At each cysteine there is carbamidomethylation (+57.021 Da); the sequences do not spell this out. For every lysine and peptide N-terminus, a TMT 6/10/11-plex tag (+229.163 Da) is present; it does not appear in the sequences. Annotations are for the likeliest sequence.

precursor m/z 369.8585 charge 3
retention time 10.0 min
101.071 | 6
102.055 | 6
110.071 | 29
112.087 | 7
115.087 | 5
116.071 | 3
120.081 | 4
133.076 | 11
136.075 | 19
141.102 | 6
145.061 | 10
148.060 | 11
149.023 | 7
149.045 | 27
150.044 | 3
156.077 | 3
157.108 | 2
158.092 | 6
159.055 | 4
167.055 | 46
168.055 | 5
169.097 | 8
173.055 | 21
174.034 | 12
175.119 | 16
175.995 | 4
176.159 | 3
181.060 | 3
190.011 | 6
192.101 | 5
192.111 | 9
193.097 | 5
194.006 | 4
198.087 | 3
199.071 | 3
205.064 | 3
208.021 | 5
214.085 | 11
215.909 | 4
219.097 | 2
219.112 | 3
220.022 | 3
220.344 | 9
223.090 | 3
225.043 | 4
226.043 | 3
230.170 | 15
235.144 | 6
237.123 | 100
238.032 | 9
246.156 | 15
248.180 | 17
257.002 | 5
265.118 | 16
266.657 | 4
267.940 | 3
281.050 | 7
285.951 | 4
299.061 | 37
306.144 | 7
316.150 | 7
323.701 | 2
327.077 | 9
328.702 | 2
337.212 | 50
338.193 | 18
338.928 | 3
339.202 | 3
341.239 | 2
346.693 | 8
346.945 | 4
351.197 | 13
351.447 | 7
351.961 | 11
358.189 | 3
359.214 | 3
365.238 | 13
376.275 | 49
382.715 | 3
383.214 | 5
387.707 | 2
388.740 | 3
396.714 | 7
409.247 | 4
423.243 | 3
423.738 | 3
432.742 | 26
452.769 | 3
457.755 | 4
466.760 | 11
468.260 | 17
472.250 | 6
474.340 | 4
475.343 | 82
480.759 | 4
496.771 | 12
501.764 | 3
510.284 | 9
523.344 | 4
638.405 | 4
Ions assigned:
ion	m/z
y1 +E	148.060
y2 +A	219.097
y3 +P	316.150
y4 +R	472.250
b5^2	396.714
b7^2 +PA	480.759
b5-18^2	387.707
imm(E)	102.055
imm(R-17)	112.087
imm(Y)	136.075
intact tag	230.170
Match: DGAYRPAE - moderate, 80%
Measured neutral mass: 1106.554 Da

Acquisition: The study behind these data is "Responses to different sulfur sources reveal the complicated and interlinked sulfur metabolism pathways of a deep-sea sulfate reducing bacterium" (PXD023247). This one is from Oceanidesulfovibrio marinus. Sample conditions: run type: fraction series; strain: CS1; material: cells. Proteolytic enzyme: trypsin. Instrument: Q Exactive Plus, HCD.